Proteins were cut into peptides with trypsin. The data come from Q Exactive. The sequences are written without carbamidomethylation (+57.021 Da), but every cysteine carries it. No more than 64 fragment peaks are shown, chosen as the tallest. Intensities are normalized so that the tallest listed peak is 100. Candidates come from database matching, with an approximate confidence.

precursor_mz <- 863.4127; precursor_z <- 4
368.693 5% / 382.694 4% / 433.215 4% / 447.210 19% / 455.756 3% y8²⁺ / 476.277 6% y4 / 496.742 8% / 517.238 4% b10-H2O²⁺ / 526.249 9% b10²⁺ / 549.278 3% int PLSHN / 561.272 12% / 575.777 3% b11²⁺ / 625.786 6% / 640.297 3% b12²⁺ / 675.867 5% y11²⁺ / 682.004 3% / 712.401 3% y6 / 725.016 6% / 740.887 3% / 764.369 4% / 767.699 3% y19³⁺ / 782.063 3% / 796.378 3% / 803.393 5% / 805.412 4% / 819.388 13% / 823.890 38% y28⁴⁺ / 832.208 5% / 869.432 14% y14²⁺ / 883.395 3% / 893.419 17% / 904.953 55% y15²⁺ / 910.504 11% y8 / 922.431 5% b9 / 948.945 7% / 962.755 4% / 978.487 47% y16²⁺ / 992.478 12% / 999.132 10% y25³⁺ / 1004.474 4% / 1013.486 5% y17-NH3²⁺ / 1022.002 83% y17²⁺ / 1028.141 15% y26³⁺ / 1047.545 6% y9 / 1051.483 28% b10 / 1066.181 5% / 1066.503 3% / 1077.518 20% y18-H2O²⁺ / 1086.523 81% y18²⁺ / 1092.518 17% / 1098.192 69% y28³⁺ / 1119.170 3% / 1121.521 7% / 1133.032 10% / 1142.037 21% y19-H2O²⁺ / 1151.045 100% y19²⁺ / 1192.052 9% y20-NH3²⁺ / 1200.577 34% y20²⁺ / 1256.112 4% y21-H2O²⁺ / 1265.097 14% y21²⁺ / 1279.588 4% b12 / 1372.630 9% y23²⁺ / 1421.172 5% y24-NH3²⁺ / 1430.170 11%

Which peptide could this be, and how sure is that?
SAPLSHNSQEVEESFAEEEFRHPTVHSIEK - firm, 99%